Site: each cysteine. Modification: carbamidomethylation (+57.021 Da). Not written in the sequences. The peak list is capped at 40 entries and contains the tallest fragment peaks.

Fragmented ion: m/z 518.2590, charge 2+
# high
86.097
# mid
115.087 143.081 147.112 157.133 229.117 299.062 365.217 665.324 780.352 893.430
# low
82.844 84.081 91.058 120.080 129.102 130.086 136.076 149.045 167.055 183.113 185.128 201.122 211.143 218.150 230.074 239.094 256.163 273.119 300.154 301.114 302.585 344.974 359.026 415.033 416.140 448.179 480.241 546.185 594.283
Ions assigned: 665.324 (y5), 780.352 (y6), 893.430 (y7), 143.081 (b2), 256.163 (b3), 115.087 (a2), 157.133 (internal AI-CO), 185.128 (internal AI), 201.122 (internal ID-CO), 229.117 (internal ID), 300.154 (internal AID), 86.097 (L/I immonium), 120.080 (F immonium)
Sequence: AAIDFDEVR (prob. 90%)
PTMs: none
Calculated monoisotopic mass: 1034.5033 Da
Precursor error: +0.2 ppm
Backbone bonds with an ion: 3 of 8
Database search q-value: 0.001
Protein: Uncharacterized protein (ASPBRDRAFT_46613, A0A1L9U9Q3)
Order not shown by the fragments: F5-R9

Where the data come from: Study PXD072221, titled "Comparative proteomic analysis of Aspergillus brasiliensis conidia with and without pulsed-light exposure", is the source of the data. Source organism: Aspergillus brasiliensis CBS 101740. The digest was prepared with trypsin. The instrument used was Q Exactive HF.